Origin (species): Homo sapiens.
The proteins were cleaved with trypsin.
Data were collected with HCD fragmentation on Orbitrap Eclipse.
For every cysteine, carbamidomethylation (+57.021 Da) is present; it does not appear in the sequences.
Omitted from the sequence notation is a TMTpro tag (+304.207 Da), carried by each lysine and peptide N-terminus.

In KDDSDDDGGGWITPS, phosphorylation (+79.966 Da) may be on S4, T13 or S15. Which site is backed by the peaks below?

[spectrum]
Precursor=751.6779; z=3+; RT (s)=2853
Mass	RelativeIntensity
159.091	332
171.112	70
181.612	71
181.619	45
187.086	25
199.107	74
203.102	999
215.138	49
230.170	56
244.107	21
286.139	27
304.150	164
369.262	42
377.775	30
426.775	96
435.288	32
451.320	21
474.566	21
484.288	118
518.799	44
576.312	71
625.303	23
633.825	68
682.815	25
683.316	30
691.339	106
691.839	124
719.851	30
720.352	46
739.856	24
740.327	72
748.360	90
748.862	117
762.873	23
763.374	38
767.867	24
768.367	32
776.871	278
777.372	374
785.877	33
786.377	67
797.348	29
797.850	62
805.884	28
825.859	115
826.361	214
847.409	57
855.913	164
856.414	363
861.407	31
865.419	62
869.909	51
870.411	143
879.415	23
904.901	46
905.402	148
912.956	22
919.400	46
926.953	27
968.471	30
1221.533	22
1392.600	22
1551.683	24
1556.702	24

It sits on S4: KDDS[Phospho]DDDGGGWITPS. With the modification on S4 there is a fit to y3 at 304.150, b7++ at 740.327 and b10++ at 825.859; with it on T13 there is not. y2 at 203.102, y3 at 304.150 and b10++ at 825.859 can be matched with the modification on S4, but not with it on S15.

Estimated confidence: firm
Fragment assignments: [(203.102, "y2"), (304.150, "y3"), (369.262, "b1++"), (426.775, "b2++"), (484.288, "b3++"), (625.303, "b5++"), (682.815, "b6++"), (740.327, "b7++"), (797.348, "b9++"), (825.859, "b10++"), (286.139, "y3-H2O"), (518.799, "b4-H3PO4++"), (576.312, "b5-H3PO4++"), (633.825, "b6-H3PO4++"), (691.339, "b7-H3PO4++"), (719.851, "b8-H3PO4++"), (748.360, "b9-H3PO4++"), (776.871, "b10-H3PO4++"), (869.909, "b11-H3PO4++"), (171.112, "TP-CO internal"), (199.107, "TP internal"), (215.138, "IT internal"), (244.107, "GW internal"), (159.091, "immonium W"), (683.316, "b6++ M+1"), (691.839, "b7-H3PO4++ M+1"), (720.352, "b8-H3PO4++ M+1"), (748.862, "b9-H3PO4++ M+1"), (777.372, "b10-H3PO4++ M+1"), (826.361, "b10++ M+1")]